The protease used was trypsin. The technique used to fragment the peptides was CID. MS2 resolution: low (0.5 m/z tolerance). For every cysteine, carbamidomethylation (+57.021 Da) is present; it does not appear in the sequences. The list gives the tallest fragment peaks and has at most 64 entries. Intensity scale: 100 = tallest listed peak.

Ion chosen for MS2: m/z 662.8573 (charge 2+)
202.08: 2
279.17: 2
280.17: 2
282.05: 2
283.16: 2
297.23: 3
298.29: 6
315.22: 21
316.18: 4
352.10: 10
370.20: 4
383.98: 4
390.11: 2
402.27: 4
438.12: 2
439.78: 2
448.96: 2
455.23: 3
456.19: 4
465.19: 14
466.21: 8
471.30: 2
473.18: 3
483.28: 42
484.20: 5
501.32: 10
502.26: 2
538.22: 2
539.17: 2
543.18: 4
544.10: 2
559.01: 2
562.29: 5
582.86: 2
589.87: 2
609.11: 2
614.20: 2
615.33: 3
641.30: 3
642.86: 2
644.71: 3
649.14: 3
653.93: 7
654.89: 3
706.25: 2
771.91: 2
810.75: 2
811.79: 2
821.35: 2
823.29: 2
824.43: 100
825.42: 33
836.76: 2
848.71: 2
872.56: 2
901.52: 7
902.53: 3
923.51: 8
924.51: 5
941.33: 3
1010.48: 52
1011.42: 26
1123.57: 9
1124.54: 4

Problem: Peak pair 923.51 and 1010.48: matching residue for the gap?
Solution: The difference is 86.97, which corresponds to serine (S), residue mass 87.03.

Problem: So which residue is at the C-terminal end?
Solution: Lysine, symbol K.

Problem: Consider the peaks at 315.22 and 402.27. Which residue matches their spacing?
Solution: The peaks are 87.05 apart, matching serine (S) with residue mass 87.03.

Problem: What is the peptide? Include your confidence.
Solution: NSISVPIASTSDK[Label:13C(6)] [99%]

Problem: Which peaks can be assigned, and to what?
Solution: 297.23 is b3-H2O; 298.29 is b3-NH3; 315.22 is b3; 402.27 is b4; 438.12 is y4-H2O; 456.19 is y4; 473.18 is a5; 483.28 is b5-H2O; 501.32 is b5; 502.26 is b5 M+1; 543.18 is y5; 562.29 is y11++; 653.93 is precursor-H2O++; 824.43 is y8; 825.42 is y8 M+1; 923.51 is y9; 924.51 is y9 M+1; 1010.48 is y10; 1011.42 is y10 M+1; 1123.57 is y11; 1124.54 is y11 M+1

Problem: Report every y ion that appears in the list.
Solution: y4, y5, y8, y9, y10 and y11.